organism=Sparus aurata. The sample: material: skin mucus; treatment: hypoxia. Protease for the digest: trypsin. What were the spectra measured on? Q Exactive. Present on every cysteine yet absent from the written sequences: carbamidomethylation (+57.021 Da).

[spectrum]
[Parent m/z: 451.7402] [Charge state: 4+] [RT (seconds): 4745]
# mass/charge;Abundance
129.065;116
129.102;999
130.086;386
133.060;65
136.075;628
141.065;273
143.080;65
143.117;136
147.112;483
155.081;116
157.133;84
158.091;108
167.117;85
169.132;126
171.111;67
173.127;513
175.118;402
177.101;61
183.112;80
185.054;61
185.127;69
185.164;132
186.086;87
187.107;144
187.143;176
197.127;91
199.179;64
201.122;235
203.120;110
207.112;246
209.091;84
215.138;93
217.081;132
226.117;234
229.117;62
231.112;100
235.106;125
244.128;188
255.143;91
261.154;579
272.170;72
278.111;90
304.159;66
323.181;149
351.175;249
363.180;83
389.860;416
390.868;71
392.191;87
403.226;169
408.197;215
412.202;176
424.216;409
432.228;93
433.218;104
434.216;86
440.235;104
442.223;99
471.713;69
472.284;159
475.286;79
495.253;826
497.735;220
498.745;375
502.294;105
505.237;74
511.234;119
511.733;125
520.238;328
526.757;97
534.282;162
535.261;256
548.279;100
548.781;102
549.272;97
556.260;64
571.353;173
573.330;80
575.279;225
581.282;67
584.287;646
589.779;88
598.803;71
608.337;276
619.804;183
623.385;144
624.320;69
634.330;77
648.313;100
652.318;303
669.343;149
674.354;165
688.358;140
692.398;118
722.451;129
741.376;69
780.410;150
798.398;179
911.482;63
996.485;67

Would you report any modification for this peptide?
No, there is none to report.

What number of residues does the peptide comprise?
The peptide has 17 residues.

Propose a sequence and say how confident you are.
{"GGVHGPFKTDVTLAYNK": 0.99}

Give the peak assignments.
129.102 = y1-18, 130.086 = y1-17, 136.075 = immonium Y, 147.112 = y1, 244.128 = y2-17, 261.154 = y2, 323.181 = a4, 351.175 = b4, 408.197 = b5, 424.216 = y3, 432.228 = b9-18^2, 495.253 = y4, 498.745 = b10^2, 548.279 = b11^2, 548.781 = b11^2+i, 598.803 = b12^2, 608.337 = y5, 624.320 = a7, 652.318 = b7, 688.358 = int. PFKTDV, 780.410 = b8, 996.485 = b10

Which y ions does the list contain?
y1, y2, y3, y4 and y5.